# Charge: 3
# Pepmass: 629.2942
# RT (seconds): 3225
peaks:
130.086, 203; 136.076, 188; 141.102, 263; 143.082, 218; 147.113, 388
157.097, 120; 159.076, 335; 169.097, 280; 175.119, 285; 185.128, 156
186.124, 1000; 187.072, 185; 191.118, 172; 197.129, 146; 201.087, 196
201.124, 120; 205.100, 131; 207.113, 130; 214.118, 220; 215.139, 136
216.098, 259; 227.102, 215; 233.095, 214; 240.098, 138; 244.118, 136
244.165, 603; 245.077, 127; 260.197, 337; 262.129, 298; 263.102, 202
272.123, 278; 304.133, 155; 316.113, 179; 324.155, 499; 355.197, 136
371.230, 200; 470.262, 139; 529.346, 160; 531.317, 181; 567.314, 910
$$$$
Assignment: N[Deamidated]ATNVEQSFMTMAAEIK
Confidence: moderate, 65%
Also possible: NATN[Deamidated]VEQSFMTMAAEIK [very weak, 15%]; NATNVEQ[Deamidated]SFMTMAAEIK [very weak, 10%]
Same sequence; the site is what is uncertain.
Protein: Ras-related protein Rab-1A (RAB1A, P62820); Position in protein: 157-173; Neutral mass: 1884.861 Da
Peak assignments (best match): 130.086 is y1-NH3+, 147.113 is y1+, 159.076 is a2+, 187.072 is b2+, 260.197 is y2+, 371.230 is y3-H2O+, 531.317 is y5+

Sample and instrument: This sample is of Homo sapiens origin. Urinary exosomes isolated from human urine; proteins digested, peptides fractionated for deep proteome analysis; ubiquitin-remnant (K-GG) peptides enriched by immunoprecipitation; LC-MS/MS on Q Exactive. Recorded for this sample: material: urinary exosomes. Digest: trypsin. Dissociation method: HCD.